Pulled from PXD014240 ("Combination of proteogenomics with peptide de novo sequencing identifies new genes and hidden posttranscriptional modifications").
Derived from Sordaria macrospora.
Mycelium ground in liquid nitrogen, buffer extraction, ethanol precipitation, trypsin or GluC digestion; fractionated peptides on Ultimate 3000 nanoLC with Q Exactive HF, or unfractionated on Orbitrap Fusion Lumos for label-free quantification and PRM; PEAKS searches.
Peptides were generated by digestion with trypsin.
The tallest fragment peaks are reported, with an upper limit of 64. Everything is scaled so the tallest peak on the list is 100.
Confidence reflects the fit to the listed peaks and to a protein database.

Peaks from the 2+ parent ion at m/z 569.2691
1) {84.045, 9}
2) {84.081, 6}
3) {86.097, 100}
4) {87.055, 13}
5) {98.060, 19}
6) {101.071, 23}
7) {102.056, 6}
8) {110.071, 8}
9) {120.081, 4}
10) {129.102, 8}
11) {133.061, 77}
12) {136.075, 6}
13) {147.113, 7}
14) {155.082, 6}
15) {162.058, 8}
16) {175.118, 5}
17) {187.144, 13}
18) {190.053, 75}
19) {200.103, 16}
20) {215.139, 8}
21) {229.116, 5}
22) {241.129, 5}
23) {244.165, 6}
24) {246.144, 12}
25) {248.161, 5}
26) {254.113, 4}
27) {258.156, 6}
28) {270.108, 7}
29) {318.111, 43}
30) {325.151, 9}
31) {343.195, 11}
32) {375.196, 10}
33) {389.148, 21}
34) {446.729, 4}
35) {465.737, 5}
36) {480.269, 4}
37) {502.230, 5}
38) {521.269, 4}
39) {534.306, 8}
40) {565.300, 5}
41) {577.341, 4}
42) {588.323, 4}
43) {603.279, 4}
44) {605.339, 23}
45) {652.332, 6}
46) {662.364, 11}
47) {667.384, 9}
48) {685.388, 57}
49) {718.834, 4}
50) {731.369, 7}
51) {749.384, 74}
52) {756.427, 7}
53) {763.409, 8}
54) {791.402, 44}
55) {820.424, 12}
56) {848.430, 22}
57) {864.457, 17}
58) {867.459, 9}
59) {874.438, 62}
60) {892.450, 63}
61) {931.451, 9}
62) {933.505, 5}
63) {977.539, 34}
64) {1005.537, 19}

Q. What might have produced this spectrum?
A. [+42.0106]-M[+15.9949]QAPSGM[+15.9949]LTK (prob. 99%)

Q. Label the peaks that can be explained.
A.
84.045	immonium Q-NH3
84.081	immonium K-NH3
86.097	immonium L/I
101.071	immonium Q
129.102	y1-H2O+
147.113	y1+
162.058	a1+
190.053	b1+
248.161	y2+
254.113	b2-CH4SO+
318.111	b2+
325.151	b3-CH4SO+
343.195	y7-CH4SO++
375.196	y7++
389.148	b3+
465.737	y9-H2O++
502.230	int(PSGM[+15.9949]L)
565.300	y5+
603.279	int(PSGM[+15.9949]LT)
652.332	y6+
685.388	y7-CH4SO+
731.369	y7-H2O+
749.384	y7+
756.427	y8-CH4SO+
820.424	y8+
931.451	y9-NH3+
Apparently also in the isolation window: TRYLAGETIN, 2+, precursor 569.30. Ions: y1+ 133.061, y2+ 246.144, b2+ 258.156, b4+ 534.306, b5+ 605.339, b6+ 662.364, b7+ 791.402, b8+ 892.450, b9+ 1005.537